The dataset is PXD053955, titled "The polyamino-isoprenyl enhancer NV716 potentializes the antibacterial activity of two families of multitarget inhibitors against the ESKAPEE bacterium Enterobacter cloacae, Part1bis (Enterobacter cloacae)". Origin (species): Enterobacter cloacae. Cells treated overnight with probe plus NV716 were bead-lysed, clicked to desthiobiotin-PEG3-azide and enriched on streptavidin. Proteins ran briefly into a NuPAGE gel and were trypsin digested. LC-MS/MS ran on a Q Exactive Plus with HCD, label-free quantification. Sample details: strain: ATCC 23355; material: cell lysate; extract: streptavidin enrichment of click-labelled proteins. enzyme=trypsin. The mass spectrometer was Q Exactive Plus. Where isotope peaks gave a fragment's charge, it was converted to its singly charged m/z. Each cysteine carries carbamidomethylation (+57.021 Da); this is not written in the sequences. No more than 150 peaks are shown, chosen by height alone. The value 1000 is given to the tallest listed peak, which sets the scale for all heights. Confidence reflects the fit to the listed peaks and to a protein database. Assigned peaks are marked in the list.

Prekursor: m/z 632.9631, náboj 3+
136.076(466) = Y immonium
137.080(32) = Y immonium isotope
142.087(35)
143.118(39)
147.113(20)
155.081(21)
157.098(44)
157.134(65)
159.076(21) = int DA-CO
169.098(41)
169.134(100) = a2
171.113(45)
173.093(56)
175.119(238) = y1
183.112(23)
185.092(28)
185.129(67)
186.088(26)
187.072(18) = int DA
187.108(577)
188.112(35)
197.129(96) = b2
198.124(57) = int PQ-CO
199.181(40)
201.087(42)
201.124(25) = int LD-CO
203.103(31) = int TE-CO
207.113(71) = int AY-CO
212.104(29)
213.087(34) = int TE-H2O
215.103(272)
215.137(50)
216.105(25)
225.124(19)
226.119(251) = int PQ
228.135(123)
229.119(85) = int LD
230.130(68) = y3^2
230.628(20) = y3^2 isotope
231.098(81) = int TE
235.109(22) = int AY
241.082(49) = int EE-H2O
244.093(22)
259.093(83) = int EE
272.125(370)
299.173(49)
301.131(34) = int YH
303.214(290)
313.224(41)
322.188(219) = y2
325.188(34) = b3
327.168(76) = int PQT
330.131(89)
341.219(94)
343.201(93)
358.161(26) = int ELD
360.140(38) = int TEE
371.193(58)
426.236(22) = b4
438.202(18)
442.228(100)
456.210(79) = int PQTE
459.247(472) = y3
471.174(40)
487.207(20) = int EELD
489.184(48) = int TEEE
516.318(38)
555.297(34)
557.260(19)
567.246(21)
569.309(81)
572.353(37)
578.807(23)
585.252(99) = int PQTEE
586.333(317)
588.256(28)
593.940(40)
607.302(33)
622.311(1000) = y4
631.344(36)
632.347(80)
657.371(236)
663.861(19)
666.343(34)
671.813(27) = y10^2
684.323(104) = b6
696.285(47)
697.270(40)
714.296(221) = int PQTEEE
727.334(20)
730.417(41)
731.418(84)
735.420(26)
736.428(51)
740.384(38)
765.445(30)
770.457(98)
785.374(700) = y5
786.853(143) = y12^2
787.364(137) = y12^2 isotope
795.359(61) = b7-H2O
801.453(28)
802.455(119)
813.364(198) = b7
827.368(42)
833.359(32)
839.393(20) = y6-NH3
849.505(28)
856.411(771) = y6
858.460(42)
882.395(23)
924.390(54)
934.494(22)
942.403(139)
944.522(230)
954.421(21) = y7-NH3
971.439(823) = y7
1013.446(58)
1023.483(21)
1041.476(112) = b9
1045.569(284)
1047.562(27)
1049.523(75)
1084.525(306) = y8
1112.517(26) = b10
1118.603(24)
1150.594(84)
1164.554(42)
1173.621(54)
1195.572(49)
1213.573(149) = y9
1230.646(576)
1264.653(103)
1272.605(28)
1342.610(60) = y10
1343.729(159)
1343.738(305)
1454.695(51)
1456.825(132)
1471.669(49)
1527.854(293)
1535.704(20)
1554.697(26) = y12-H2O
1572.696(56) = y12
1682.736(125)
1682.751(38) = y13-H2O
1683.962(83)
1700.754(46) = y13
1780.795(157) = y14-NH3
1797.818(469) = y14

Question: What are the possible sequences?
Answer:
1. VPQTEEELDAYYHFR	confident, 99%